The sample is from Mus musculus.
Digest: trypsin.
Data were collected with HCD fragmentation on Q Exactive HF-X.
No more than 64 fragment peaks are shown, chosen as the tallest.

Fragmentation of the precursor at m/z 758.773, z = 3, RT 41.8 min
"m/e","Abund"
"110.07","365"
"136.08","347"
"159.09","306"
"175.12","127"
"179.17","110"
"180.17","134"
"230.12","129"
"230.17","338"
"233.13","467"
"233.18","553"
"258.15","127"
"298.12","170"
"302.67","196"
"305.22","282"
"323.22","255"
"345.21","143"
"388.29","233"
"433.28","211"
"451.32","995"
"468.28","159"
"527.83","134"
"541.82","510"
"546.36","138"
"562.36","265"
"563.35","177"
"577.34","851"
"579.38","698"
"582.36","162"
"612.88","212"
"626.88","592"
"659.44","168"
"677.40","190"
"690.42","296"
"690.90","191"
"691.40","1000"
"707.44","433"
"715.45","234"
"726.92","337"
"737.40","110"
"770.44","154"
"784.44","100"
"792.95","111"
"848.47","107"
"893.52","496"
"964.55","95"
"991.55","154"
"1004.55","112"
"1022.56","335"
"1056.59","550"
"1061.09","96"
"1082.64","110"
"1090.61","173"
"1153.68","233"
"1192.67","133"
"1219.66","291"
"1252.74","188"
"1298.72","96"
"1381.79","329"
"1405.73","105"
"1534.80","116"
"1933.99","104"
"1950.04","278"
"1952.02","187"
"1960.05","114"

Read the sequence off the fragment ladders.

The precursor ion (m/z 758.773, charge 3+) has a neutral mass of 2273.297 Da.

The y series goes from the C-terminus, and its starting value is water plus a proton (19.018):
y1 451.32: +432.30 = K(+304.21)
y2 579.38: +128.06 = Q
y3 707.44: +128.06 = Q
y4 893.52: +186.08 = W
y5 1022.56: +129.04 = E
y7 1192.67: +170.11 = a gap that could be A + V, or G + L/I
Step from the final y ion to the whole peptide (MH+): 1081.63 = unidentified residues

Reading from the N-terminal end, the b series starts at a proton (1.007):
b 1082.64: +1081.63 = unidentified residues
b 1153.68: +71.04 = A
b 1252.74: +99.06 = V
b 1381.79: +129.05 = E

Result: {1081.63}AVEWQQK[+304.2071], incomplete where a mass is shown.

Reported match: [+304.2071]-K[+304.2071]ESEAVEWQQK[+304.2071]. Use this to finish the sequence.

1081.63 Da is [+304.2071]-K[+304.2071]ESE, whose residues add up to 1081.626.
The whole peptide comes to 2273.284 Da, against 2273.297 measured.

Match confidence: 99%
Marked peaks: imm(W) = 159.09, tag ion = 305.22, y1 = 451.32, b4++ = 541.82, y2-NH3 = 562.36, b5++ = 577.34, y2 = 579.38, b6++ = 626.88, y3-NH3 = 690.42, b7++ = 691.40, y3 = 707.44, b8++ = 784.44, b9++ = 848.47, y4 = 893.52, y5-H2O = 1004.55, y5 = 1022.56, b4 = 1082.64, b5 = 1153.68, y7 = 1192.67, b6 = 1252.74, b7 = 1381.79